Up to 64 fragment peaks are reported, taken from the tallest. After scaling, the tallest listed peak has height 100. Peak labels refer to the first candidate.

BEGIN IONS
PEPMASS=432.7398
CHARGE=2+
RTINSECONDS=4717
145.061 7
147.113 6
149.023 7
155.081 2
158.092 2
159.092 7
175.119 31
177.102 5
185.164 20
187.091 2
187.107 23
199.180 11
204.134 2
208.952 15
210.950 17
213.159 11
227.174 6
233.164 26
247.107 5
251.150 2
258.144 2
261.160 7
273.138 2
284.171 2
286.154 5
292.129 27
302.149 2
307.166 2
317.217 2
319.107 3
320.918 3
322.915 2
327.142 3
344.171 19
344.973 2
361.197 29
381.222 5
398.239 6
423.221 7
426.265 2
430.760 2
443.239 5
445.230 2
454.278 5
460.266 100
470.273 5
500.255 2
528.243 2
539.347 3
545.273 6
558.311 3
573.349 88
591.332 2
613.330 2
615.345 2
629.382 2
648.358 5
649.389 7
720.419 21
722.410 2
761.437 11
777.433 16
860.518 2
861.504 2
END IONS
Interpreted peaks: 175.119 [y1] | 361.197 [y2] | 460.266 [y3] | 573.349 [y4] | 720.419 [y5] | 777.433 [y6] | 145.061 [b2] | 292.129 [b3] | 158.092 [y1-NH3] | 344.171 [y2-NH3] | 443.239 [y3-NH3] | 185.164 [int IV-CO] | 213.159 [int IV] | 233.164 [int FI-CO] | 261.160 [int FI] | 286.154 [int VW] | 159.092 [immonium W]
Potential peptides:
- SGFIVWR	good, 95%
Elemental formula: C42H61N11O9; Calculated monoisotopic mass: 863.4654 Da; Precursor mass error: -0.4 ppm; Matched intensity: 66%; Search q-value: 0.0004; Measured neutral mass: 863.465 Da; Order taken from the database: none

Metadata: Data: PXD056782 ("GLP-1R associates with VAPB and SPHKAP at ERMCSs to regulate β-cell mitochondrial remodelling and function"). organism=Rattus norvegicus. Proteolytic enzyme: trypsin. MS instrument: Q Exactive | fragmentation: HCD.